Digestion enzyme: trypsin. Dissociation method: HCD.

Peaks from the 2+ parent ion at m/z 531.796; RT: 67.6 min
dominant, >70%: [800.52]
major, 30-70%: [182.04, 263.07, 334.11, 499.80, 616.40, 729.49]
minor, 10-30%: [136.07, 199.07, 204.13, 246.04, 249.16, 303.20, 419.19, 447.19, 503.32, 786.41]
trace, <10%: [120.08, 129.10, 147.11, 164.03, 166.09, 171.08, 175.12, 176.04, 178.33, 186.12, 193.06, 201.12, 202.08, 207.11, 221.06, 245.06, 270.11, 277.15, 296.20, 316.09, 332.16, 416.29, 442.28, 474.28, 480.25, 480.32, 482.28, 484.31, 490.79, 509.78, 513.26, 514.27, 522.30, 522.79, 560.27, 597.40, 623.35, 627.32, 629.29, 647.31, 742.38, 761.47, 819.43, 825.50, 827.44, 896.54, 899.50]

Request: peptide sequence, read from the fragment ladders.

Precursor neutral mass is 1061.577 Da (m/z 531.796, charge state 2+).

Beginning at water plus a proton (19.018), read the y ions from the C-terminus:
y1 147.11: +128.09 = K
y2 204.13: +57.02 = G
y3 303.20: +99.07 = V
y4 416.29: +113.09 = L/I
y5 503.32: +87.03 = S
y6 616.40: +113.08 = L/I
y7 729.49: +113.09 = L/I
y8 800.52: +71.03 = A
Subtracting the last y ion from MH+: 262.06 = maybe D + M(+15.99), or M + M; order not shown

b series read N-terminus first; origin at a proton (1.007):
b2 263.07: +262.06 = maybe D + M(+15.99), or M + M; order not shown
b3 334.11: +71.04 = A
b4 447.19: +113.08 = L/I
b5 560.27: +113.08 = L/I
b6 647.31: +87.04 = S

Partial sequence: [262.06 Da]ALLSLVGK. L = Leu or Ile.

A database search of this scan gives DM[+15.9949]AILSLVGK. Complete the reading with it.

262.06 Da is DM[+15.9949], whose residues add up to 262.062.
The whole peptide comes to 1061.579 Da, against 1061.577 measured.

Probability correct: 0.99
Assignments:
* 147.11 = y1
* 204.13 = y2
* 303.20 = y3
* 416.29 = y4
* 503.32 = y5
* 616.40 = y6
* 729.49 = y7
* 800.52 = y8
* 474.28 = y9++
* 263.07 = b2
* 334.11 = b3
* 447.19 = b4
* 560.27 = b5
* 647.31 = b6
* 129.10 = y1-H2O
* 186.12 = y2-H2O
* 442.28 = y9-CH4SO++
* 199.07 = b2-CH4SO
* 245.06 = b2-H2O
* 270.11 = b3-CH4SO
* 316.09 = b3-H2O
* 629.29 = b6-H2O
* 742.38 = b7-H2O
* 419.19 = a4
* 499.80 = precursor-CH4SO++
* 522.79 = precursor-H2O++
* 201.12 = internal LS
* 332.16 = internal M[+15.9949]AI